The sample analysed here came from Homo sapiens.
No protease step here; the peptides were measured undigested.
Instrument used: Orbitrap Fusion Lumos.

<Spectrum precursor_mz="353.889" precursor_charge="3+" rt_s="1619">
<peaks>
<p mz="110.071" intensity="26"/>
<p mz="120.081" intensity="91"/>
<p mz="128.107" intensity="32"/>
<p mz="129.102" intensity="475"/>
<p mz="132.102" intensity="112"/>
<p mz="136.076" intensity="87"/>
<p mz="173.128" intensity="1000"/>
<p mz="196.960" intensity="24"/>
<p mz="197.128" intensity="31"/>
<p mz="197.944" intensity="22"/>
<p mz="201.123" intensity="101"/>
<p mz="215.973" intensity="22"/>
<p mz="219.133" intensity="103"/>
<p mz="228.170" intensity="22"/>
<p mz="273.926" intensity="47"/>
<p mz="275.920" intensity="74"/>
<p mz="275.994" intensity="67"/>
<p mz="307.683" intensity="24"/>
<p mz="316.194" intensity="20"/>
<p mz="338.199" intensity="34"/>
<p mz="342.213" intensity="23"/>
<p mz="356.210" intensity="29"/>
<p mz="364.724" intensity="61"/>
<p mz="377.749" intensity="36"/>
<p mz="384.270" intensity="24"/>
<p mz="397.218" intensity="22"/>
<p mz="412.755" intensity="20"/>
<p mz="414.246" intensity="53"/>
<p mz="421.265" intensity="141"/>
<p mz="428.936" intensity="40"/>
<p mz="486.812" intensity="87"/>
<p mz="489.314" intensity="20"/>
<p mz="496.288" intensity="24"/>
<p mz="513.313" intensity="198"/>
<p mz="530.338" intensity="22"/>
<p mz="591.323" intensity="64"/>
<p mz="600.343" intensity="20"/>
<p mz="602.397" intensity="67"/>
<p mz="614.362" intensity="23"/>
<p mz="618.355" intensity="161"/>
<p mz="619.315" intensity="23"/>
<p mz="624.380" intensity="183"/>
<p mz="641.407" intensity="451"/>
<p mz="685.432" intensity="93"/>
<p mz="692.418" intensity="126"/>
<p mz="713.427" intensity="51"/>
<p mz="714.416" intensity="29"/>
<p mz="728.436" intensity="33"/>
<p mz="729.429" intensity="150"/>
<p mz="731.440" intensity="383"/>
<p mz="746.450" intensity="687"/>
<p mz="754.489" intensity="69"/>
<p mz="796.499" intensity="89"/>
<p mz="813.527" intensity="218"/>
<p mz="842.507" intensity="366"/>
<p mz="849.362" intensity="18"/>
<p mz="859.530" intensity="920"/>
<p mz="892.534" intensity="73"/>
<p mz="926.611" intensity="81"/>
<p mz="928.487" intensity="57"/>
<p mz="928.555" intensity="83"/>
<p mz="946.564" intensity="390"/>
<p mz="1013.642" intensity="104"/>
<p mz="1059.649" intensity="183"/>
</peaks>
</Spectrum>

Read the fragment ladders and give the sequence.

At charge 3+, a precursor m/z of 353.889 gives a neutral mass of 1058.645 Da.

For the y series, read from the C-terminus and start from water plus a proton (19.018):
y1 132.102: +113.084 = L/I
y2 219.133: +87.031 = S
y? 602.397: +383.264 = a gap, not read here
y? 731.440: +129.043 = E
y? 859.530: +128.090 = K
Delta (MH+ - last y): 200.12 = maybe L/I + S, or T + V; order not shown

b ions, from the N-terminus, starting at a proton (1.007):
b2 201.123: +200.116 = maybe L/I + S, or T + V; order not shown
b? 614.362: +413.239 = a gap, not read here
b? 713.427: +99.065 = V
b? 928.555: +215.128 = maybe K + S; order not shown
From the last b ion to the whole peptide (MH+, less water): 113.09 = L/I

From b 614.362, y 602.397 and the neutral mass: 156.10 = R
From b 713.427, y 219.133 and the neutral mass: 128.10 = K

Reading, N- to C-terminus: (200.116 Da)KERVKSL (unresolved stretches are given as masses). Any L could be I.

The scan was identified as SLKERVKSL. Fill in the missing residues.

200.116 Da is SL, whose residues add up to 200.116.
Peptide mass: 1058.645 Da (calculated).

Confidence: 99%
Assignments:
132.102 y1
219.133 y2
602.397 y5
731.440 y6
859.530 y7
486.812 y8^2
201.123 b2
614.362 b5
307.683 b5^2
713.427 b6
421.265 b7^2
928.555 b8
714.416 y6-NH3
842.507 y7-NH3
412.755 b7-NH3^2
173.128 a2
685.432 a6
1059.649 precursor
228.170 internal VK
384.270 internal RVK
414.246 internal KER
513.313 internal KERV